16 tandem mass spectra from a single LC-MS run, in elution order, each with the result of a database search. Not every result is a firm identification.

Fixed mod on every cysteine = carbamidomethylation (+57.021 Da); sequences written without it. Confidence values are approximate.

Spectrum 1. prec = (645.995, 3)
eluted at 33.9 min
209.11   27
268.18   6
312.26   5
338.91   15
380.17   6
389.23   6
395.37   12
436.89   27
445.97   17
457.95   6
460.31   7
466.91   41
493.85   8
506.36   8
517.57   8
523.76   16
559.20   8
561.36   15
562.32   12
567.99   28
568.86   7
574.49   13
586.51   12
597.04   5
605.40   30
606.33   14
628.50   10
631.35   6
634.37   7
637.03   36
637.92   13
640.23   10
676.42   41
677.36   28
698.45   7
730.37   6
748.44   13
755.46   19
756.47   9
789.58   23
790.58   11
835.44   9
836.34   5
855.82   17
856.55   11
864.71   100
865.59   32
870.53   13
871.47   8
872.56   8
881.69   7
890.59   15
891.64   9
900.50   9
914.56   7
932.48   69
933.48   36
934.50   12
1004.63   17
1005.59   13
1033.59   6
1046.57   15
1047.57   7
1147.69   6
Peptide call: HAPSLVALTNPSAN[+0.9840]SYHR (confidence 0.98)
Molecular formula: C84H130N26O27
Peak identities: b2 209.11 | y2 312.26 | b7²⁺ 338.91 | b8²⁺ 395.37 | b9-H2O²⁺ 436.89 | b9²⁺ 445.97 | y8²⁺ 466.91 | b10-H2O²⁺ 493.85 | b5 506.36 | y9²⁺ 523.76 | y4 562.32 | y10²⁺ 574.49 | b6 605.40 | b6+i 606.33 | precursor-H2O³⁺ 640.23 | b7 676.42 | y5 677.36 | y6-H2O 730.37 | y6 748.44 | b8 789.58 | b8+i 790.58 | y7 835.44 | y7+i 836.34 | y16²⁺ 864.71 | b9-H2O or b17-H2O²⁺ 872.56 | b17²⁺ 881.69 | b9 890.59 | b9+i 891.64 | y8-H2O 914.56 | y8 932.48 | y8+i 933.48 | b10 1004.63 | b10+i 1005.59 | y9 1046.57 | y9+i 1047.57 | y10 1147.69

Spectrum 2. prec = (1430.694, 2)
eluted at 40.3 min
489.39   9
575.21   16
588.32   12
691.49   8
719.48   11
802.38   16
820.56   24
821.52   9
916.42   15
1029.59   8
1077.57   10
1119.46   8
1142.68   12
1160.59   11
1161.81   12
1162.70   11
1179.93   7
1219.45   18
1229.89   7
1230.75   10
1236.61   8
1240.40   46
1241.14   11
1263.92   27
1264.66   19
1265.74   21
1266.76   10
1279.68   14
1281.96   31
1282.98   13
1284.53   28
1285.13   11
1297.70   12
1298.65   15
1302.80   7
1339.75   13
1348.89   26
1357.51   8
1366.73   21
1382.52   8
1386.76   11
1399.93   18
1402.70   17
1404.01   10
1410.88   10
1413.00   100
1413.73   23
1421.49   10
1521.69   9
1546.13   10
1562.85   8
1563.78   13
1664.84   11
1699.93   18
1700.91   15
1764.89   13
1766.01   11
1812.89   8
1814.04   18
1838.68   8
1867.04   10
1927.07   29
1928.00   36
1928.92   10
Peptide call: ENHPDVQ[+0.9840]INLHCHSTTGVTMVTLQK (confidence 0.25); alternatively ENHPDVQINLHCHSTTGVTMVTLQK picked at isotope +1 (confidence 0.25); alternatively EN[+0.9840]HPDVQINLHCHSTTGVTMVTLQK (confidence 0.25); alternatively ENHPDVQINLHCHSTTGVTMVTLQ[+0.9840]K (confidence 0.05)
Peak identities, taking the likeliest candidate: y4 489.39 | b5-H2O 575.21 | y5 588.32 | y6 719.48 | y7 820.56 | b8-H2O 916.42 | y10 1077.57 | y22²⁺ 1240.40 | y12 1265.74 | y12+i 1266.76 | b11 1298.65 | y13 1402.70 | y14 1562.85 | b14-H2O 1664.84 | y15 1699.93 | y15+i 1700.91 | y16 1812.89 | y17 1927.07 | y17+i 1928.00

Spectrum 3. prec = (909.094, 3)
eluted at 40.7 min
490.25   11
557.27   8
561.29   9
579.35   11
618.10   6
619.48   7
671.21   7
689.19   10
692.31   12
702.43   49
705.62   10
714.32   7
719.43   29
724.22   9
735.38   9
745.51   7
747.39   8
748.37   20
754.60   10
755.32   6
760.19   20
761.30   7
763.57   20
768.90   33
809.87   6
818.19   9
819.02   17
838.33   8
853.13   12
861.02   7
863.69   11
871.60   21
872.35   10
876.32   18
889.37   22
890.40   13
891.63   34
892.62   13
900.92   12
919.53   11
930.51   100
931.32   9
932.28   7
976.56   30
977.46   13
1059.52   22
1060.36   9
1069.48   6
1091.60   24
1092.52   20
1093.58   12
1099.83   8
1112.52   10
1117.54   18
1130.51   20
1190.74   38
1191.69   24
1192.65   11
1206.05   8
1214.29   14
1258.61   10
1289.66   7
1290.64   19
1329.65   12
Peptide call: VAEQEGAHFAASTHVVDGGN[+0.9840]GAMELAR (confidence 0.40)
Peak identities: b5 557.27 | y5 619.48 | y14²⁺ 714.32 | y7 747.39 | b16²⁺ 818.19 | y26³⁺ 876.32 | y9 919.53 | y10 976.56 | y10+i 977.46 | y11 1091.60 | y11+i 1092.52 | y12 1190.74 | y12+i 1191.69 | y13 1289.66

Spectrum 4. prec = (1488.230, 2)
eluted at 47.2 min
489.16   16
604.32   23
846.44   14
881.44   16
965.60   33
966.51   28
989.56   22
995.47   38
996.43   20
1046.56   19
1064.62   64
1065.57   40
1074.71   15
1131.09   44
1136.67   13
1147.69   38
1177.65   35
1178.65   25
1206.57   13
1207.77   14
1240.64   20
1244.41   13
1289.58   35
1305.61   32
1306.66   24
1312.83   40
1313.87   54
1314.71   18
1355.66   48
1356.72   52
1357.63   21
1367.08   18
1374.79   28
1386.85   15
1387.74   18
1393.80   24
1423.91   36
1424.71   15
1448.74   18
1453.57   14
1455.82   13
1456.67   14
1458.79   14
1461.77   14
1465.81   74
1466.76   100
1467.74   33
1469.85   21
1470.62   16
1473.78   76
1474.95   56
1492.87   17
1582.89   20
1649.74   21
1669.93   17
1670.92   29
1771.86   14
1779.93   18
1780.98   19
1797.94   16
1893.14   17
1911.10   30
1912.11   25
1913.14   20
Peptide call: SSYYVDIHVIQ[+0.9840]SVPPSNVNRDDTGSPK (confidence 0.50); alternatively SSYYVDIHVIQSVPPSNVNRDDTGSPK picked at isotope +1 (confidence 0.25)
The extra dalton could be deamidation or an isotope peak.
Peak identities, taking the likeliest candidate: y5 489.16 | y6 604.32 | b8 965.60 | y9 989.56 | b9-H2O 1046.56 | b9 1064.62 | b9+i 1065.57 | y20²⁺ 1074.71 | y21²⁺ 1131.09 | b10 1177.65 | b10+i 1178.65 | b22²⁺ 1244.41 | y12 1289.58 | y13 1386.85 | b12 1393.80 | b13 1492.87 | y15 1582.89 | y16 1669.93

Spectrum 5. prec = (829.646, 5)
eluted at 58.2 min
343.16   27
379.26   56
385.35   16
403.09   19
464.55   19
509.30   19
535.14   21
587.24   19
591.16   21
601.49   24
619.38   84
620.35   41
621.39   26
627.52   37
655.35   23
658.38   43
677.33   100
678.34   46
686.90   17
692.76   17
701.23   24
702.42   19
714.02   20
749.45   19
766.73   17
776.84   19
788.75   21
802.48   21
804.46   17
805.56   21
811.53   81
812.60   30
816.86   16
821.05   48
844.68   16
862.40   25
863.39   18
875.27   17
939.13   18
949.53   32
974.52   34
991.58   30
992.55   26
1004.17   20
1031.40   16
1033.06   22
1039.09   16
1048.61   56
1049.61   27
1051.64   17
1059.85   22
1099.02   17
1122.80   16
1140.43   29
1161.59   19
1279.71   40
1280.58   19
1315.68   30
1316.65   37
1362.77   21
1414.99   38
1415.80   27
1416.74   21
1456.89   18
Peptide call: LRDAVTSTSHALGLRPLPTASQATTVHSLLGWQGPGSGFR picked at isotope +1 (confidence 0.90)
Molecular formula: C182H292N56O55
Peak identities: y3 379.26 | b3 385.35 | b10²⁺ 535.14 | b13²⁺ 655.35 | y7 677.33 | y7+i 678.34 | b20³⁺ 686.90 | y8 805.56 | b8 844.68 | y9 991.58 | y10 1048.61 | y10+i 1049.61 | b10-NH3 or b31³⁺ 1051.64 | y11 1161.59

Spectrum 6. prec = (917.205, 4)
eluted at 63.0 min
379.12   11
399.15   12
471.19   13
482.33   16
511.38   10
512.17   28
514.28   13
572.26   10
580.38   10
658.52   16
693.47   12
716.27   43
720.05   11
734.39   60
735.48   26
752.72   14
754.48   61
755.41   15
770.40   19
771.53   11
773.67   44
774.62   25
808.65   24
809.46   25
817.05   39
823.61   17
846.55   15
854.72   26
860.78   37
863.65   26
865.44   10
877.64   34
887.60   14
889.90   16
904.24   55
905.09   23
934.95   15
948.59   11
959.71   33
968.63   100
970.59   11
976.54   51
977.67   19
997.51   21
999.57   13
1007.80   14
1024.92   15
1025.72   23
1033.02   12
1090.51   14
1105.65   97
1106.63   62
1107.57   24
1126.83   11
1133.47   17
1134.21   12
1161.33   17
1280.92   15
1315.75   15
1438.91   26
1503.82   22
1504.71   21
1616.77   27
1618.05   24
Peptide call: LAEVTGYEIEPADDLIESSSDN[+0.9840]GAYITVHSAIKR picked at isotope +1 (confidence 0.90)
Molecular formula: C159H250N40O59
Peak identities: b5 514.28 | y12²⁺ 658.52 | y6-H2O 693.47 | y13²⁺ or b7-H2O 716.27 | b7 734.39 | b7+i 735.48 | y14²⁺ 773.67 | y15²⁺ 817.05 | y16²⁺ 860.78 | y17²⁺ 904.24 | y26³⁺ 934.95 | y18-H2O²⁺ 959.71 | y18²⁺ 968.63 | b9 976.54 | b9+i 977.67 | y19²⁺ 1024.92 | b10 1105.65 | b10+i 1106.63 | y24²⁺ 1280.92 | y12 1315.75 | b14 1503.82 | b14+i 1504.71 | b15 1616.77

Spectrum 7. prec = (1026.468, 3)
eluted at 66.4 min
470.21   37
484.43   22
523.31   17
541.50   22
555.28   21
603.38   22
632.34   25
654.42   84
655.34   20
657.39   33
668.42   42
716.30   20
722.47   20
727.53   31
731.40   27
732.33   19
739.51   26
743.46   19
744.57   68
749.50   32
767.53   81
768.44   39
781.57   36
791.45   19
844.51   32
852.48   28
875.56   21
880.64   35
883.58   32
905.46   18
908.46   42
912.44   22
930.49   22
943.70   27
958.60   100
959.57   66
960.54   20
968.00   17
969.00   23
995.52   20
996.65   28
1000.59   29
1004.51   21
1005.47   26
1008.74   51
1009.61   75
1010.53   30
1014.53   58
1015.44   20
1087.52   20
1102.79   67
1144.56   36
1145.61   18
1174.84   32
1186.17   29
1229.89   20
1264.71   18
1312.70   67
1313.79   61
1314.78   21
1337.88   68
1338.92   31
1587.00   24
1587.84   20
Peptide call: RPVYLDMM[+15.9949]PPCN[+0.9840]GGCPAGENIQEWLR (confidence 0.60); alternatively RPVYLDMM[+15.9949]PPCNGGCPAGENIQEWLR picked at isotope +1 (confidence 0.20); alternatively RPVYLDM[+15.9949]MPPCNGGCPAGENIQEWLR picked at isotope +1 (confidence 0.05)
Peak identities, taking the likeliest candidate: y4 603.38 | y5 731.40 | b6 744.57 | y6 844.51 | b7 875.56 | b15²⁺ 883.58 | y7 958.60 | y7+i 959.57 | b8-H2O 1004.51 | b8-NH3 1005.47 | y8 1087.52 | y9 1144.56 | y9+i 1145.61 | y11 1312.70 | y11+i 1313.79 | y14 1587.00 | y14+i 1587.84

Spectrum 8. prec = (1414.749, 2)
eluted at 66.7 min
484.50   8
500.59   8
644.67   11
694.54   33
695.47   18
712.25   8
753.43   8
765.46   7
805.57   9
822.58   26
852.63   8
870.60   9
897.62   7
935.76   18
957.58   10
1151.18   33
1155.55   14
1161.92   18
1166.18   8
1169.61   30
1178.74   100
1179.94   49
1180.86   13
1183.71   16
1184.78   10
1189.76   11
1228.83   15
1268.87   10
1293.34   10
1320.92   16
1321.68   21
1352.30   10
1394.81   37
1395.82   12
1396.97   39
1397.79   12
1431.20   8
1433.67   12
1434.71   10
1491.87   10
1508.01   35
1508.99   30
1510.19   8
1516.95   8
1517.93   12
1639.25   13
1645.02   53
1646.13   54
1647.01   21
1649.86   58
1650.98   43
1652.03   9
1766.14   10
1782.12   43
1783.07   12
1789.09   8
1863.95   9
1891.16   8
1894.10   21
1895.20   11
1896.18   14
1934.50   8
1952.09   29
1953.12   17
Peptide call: ILWDN[+0.9840]AYGLHHLTDNEIQPLPVLR (confidence 0.50); alternatively ILWDNAYGLHHLTDNEIQPLPVLR picked at isotope +1 (confidence 0.25)
The extra dalton could be deamidation or an isotope peak.
Peak identities, taking the likeliest candidate: y4 484.50 | y6 694.54 | y6+i 695.47 | y7-NH3 805.57 | y7 822.58 | y8 935.76 | y20²⁺ 1151.18 | y10 1178.74 | y10+i 1179.94 | b11 1321.68 | y12 1394.81 | y12+i 1395.82 | y13 1508.01 | y13+i 1508.99 | b13-H2O 1517.93 | y14 1645.02 | y14+i 1646.13 | y15 1782.12 | y15+i 1783.07 | b16 1894.10 | y17 1952.09 | y17+i 1953.12

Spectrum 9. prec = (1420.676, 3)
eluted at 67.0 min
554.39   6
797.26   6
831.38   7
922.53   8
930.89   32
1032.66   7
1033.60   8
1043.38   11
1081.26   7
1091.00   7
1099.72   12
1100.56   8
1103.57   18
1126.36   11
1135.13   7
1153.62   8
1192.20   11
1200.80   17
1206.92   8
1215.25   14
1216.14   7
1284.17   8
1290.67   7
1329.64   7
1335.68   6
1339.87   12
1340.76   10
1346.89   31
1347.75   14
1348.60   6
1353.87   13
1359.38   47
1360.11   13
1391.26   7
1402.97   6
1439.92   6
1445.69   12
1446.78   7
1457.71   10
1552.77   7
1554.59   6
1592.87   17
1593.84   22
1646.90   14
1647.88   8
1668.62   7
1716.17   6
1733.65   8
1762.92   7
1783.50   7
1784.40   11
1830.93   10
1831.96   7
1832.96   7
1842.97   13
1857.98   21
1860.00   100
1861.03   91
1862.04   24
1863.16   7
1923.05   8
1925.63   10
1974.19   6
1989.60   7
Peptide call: IAPGAHFTMGGLWVNYDHMSTIPGLFVGGEASNNYHGANR picked at isotope +1 (confidence 0.75); alternatively IAPGAHFTMGGLWVN[+0.9840]YDHMSTIPGLFVGGEASNNYHGANR (confidence 0.15)
The extra dalton could be deamidation or an isotope peak.
Peak identities, taking the likeliest candidate: y5 554.39 | y15²⁺ 797.26 | y7 831.38 | y18²⁺ 930.89 | y9 1032.66 | y21²⁺ 1081.26 | y10 1103.57 | b21-H2O²⁺ 1135.13 | b12 1153.62 | b22²⁺ 1200.80 | y23²⁺ 1215.25 | y35³⁺ 1284.17 | y13-NH3 1329.64 | b13 1339.87 | b13+i 1340.76 | y13 1346.89 | y13+i 1347.75 | y38³⁺ 1359.38 | y14 1445.69 | y14+i 1446.78 | b27²⁺ 1457.71 | b15 1552.77 | y15 1592.87 | b16 1716.17 | y17 1762.92 | y33²⁺ 1783.50 | b17 1830.93 | b17+i 1831.96 | y18-NH3 1842.97 | y18 1860.00 | y18+i 1861.03 | y35²⁺ 1925.63 | y37²⁺ 1989.60

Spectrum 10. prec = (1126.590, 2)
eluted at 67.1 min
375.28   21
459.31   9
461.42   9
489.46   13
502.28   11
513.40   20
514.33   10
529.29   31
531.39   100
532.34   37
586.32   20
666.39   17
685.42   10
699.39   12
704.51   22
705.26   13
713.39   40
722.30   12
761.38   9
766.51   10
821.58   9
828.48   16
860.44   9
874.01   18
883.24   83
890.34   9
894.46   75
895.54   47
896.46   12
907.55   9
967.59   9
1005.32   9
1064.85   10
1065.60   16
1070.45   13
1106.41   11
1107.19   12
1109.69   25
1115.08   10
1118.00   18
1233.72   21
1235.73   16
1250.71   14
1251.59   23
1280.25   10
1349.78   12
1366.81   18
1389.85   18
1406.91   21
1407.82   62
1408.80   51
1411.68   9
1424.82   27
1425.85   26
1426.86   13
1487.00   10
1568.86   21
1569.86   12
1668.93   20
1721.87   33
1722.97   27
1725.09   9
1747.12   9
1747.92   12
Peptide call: FVIEPLEPGFGYTVGN[+0.9840]SLRR (confidence 0.80)
Peak identities: a4 461.42 | b4 489.46 | y4-H2O 513.40 | y4 531.39 | y4+i 532.34 | b5 586.32 | y6-H2O 685.42 | b6 699.39 | b7 828.48 | b8-H2O 907.55 | b12 1349.78 | y13-NH3 1407.82 | y13-NH3+i 1408.80 | y13 1424.82 | y13+i 1425.85 | b16 1721.87 | b16+i 1722.97

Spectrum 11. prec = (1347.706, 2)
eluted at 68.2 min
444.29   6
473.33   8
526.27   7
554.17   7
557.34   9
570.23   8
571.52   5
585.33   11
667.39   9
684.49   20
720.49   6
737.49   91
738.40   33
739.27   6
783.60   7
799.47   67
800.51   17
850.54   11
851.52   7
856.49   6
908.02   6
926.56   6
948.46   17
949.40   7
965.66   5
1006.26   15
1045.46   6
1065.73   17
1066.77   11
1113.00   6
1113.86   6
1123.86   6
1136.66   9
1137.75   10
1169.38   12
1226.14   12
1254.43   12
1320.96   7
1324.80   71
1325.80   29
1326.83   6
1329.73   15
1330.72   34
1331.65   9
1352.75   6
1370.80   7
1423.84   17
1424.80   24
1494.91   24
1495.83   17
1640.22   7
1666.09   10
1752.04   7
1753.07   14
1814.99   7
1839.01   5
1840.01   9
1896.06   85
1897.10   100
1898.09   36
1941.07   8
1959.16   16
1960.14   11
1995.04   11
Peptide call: FPNLLVN[+0.9840]GSSGIAVGMATNIPTHNLR (confidence 0.98)
Molecular formula: C118H192N34O36S
Peak identities: a4 444.29 | a5 557.34 | b5 585.33 | b6-NH3 667.39 | b6 684.49 | y6-NH3 720.49 | y6 737.49 | y6+i 738.40 | b7 799.47 | b7+i 800.51 | y7 850.54 | y7+i 851.52 | b8 856.49 | b9-NH3 926.56 | y19²⁺ 948.46 | y20²⁺ 1006.26 | y9 1065.73 | y9+i 1066.77 | y10 1136.66 | y24²⁺ 1226.14 | y12 1324.80 | y12+i 1325.80 | b14-H2O 1352.75 | b14 1370.80 | y13 1423.84 | y14 1494.91 | y14+i 1495.83 | y17 1752.04 | y18 1839.01 | y19 1896.06 | y19+i 1897.10 | b20-NH3 1941.07

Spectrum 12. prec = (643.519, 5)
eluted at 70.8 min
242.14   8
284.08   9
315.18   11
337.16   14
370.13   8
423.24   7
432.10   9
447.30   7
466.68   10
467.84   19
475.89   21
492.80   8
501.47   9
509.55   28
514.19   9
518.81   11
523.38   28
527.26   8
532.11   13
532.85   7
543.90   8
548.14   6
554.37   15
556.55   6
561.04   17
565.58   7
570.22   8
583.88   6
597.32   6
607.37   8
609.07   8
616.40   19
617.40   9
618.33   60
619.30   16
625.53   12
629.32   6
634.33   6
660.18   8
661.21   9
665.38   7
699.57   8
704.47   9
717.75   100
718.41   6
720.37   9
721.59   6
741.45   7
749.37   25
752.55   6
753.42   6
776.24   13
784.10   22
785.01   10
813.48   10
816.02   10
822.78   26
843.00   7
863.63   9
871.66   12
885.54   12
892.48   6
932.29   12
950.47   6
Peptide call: CRDSVMNSIGIVTYLNDVIGHHN[+0.9840]GDLVGR picked at isotope +1 (confidence 0.65); alternatively CRDSVMNSIGIVTYLN[+0.9840]DVIGHHNGDLVGR picked at isotope +1 (confidence 0.10)
Peak identities, taking the likeliest candidate: b3 or b7²⁺ 432.10 | b8²⁺ 475.89 | y10²⁺ or b9²⁺ 532.11 | b10²⁺ 561.04 | y6 616.40 | y6+i 617.40 | b5 618.33 | b5+i 619.30 | y20³⁺ or b13²⁺ 717.75 | b6 749.37 | y14²⁺ 752.55 | b8 950.47

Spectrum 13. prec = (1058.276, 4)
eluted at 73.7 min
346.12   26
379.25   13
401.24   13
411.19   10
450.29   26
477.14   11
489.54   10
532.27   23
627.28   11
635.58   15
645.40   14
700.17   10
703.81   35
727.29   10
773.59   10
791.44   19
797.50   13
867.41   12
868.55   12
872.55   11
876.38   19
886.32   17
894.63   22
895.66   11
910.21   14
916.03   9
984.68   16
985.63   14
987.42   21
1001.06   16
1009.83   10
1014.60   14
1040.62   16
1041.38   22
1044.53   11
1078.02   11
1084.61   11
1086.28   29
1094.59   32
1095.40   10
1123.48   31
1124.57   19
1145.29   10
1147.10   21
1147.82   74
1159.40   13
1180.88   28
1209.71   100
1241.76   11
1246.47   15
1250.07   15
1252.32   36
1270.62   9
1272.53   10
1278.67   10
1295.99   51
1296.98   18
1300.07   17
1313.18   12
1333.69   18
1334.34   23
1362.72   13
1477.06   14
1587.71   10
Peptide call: TMIMQSVANSITTNNPEAHLMIVLVDERPEEVTDFQR picked at isotope +1 (confidence 0.35); alternatively TMIMQSVAN[+0.9840]SITTNNPEAHLMIVLVDERPEEVTDFQR (confidence 0.20); alternatively TMIMQSVANSITTN[+0.9840]NPEAHLMIVLVDERPEEVTDFQR (confidence 0.15); alternatively TMIMQSVANSITTNN[+0.9840]PEAHLMIVLVDERPEEVTDFQR (confidence 0.15)
The extra dalton could be deamidation or an isotope peak.
Peak identities, taking the likeliest candidate: b3 346.12 | y3 450.29 | b4 477.14 | y11²⁺ 703.81 | b7 791.44 | y7-H2O 876.38 | y7 894.63 | y7+i 895.66 | y18-H2O²⁺ 1086.28 | y18²⁺ 1094.59 | y29³⁺ 1123.48 | y30³⁺ 1147.10 | y25²⁺ 1477.06

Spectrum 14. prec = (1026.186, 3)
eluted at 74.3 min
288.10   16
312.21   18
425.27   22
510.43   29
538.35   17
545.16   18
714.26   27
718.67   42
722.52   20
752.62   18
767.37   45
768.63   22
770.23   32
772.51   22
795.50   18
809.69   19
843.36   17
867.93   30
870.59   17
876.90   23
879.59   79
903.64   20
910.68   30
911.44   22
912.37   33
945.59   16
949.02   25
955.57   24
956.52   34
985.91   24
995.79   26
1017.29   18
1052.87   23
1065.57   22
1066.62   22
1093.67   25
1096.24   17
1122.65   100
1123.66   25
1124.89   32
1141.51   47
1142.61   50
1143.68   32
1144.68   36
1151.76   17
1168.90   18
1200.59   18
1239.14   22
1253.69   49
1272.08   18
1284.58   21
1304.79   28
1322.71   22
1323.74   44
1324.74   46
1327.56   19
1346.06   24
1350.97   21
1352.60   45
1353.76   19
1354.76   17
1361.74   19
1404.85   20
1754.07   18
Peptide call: HLGSDFN[+0.9840]LAWPTAQ[+0.9840]IAVMGADGAVNILHR (confidence 0.50); alternatively HLGSDFN[+0.9840]LAWPTAQIAVMGADGAVNILHR picked at isotope +1 (confidence 0.50)
Peak identities, taking the likeliest candidate: y2 312.21 | y3 425.27 | b5 510.43 | y4 538.35 | b7 772.51 | y8 879.59 | b17-H2O²⁺ 903.64 | y18-H2O²⁺ 910.68 | b17²⁺ 912.37 | b9 956.52 | y10 1065.57 | y11 1122.65 | y11+i 1123.66 | b10 1142.61 | b10+i 1143.68 | y12 1253.69 | y24²⁺ 1284.58 | b12-H2O 1322.71 | y13 1352.60 | y13+i 1353.76 | y27-H2O²⁺ 1404.85

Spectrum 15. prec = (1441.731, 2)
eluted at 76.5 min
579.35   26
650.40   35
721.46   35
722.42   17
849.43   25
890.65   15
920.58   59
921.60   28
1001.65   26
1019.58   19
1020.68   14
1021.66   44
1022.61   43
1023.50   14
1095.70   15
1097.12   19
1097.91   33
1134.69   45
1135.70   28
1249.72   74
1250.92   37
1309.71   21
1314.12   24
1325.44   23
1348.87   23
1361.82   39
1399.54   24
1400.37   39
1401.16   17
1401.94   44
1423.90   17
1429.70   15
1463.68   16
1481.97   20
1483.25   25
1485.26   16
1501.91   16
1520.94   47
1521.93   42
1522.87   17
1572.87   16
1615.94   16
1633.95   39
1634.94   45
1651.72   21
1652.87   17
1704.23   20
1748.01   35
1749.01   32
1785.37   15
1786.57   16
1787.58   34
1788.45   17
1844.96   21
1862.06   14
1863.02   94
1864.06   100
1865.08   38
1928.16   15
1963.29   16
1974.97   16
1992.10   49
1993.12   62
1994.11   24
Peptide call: FATVAVSTLENN[+0.9840]LGDVDLTAQAASAFVR picked at isotope +1 (confidence 0.20); alternatively FATVAVSTLEN[+0.9840]N[+0.9840]LGDVDLTAQAASAFVR (confidence 0.10); alternatively FATVAVSTLEN[+0.9840]NLGDVDLTAQAASAFVR picked at isotope +1 (confidence 0.05)
The extra dalton could be deamidation or an isotope peak.
Peak identities, taking the likeliest candidate: y5 579.35 | y6 650.40 | y7 721.46 | y7+i 722.42 | y8 849.43 | b9 890.65 | y9 920.58 | y9+i 921.60 | b10-H2O 1001.65 | b10 1019.58 | b10+i 1020.68 | y10 1021.66 | y11 1134.69 | y11+i 1135.70 | y12 1249.72 | y13 1348.87 | b13 1361.82 | y15 1520.94 | y15+i 1521.93 | y16-H2O or b16-NH3 1615.94 | y16 1633.95 | y16+i 1634.94 | b17 1748.01 | y17 1749.01 | y18-H2O 1844.96 | y18 1863.02 | y18+i 1864.06 | y19-NH3 1974.97 | y19 1992.10 | y19+i 1993.12

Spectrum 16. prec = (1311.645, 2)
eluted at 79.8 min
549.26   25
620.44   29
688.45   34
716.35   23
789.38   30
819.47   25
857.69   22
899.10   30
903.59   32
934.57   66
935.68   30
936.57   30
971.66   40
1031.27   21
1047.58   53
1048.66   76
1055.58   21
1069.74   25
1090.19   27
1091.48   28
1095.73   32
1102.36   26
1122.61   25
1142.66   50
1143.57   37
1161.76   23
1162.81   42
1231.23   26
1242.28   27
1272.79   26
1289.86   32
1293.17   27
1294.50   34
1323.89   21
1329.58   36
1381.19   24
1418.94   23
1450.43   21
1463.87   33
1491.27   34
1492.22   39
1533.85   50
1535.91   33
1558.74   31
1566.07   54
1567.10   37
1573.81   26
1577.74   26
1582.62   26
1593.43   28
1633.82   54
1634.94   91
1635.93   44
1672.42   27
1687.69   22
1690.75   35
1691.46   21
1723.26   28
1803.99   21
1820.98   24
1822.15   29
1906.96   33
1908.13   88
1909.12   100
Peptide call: DDSNGLISSVTDEQ[+0.9840]ILDAQAFLAAK (confidence 0.60); alternatively DDSNGLISSVTDEQILDAQ[+0.9840]AFLAAK (confidence 0.15); alternatively DDSN[+0.9840]GLISSVTDEQILDAQAFLAAK (confidence 0.10)
Localization is not certain.
Peak identities, taking the likeliest candidate: y5 549.26 | y6 620.44 | y8 819.47 | y9 934.57 | y9+i 935.68 | y10 1047.58 | y12-NH3 1272.79 | y12 1289.86 | y13 1418.94 | y14 1533.85 | b15-NH3 1558.74 | y15 1634.94 | y15+i 1635.93 | y17-NH3 or b17 1803.99 | y17 1820.98 | y17+i 1822.15 | y18 1908.13 | y18+i 1909.12

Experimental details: Material from Cutibacterium granulosum DSM 20700 was analysed. Digestion: trypsin. Acquisition: CID on Orbitrap Fusion Lumos. Fragment masses are of low resolution, good to about 0.5 m/z.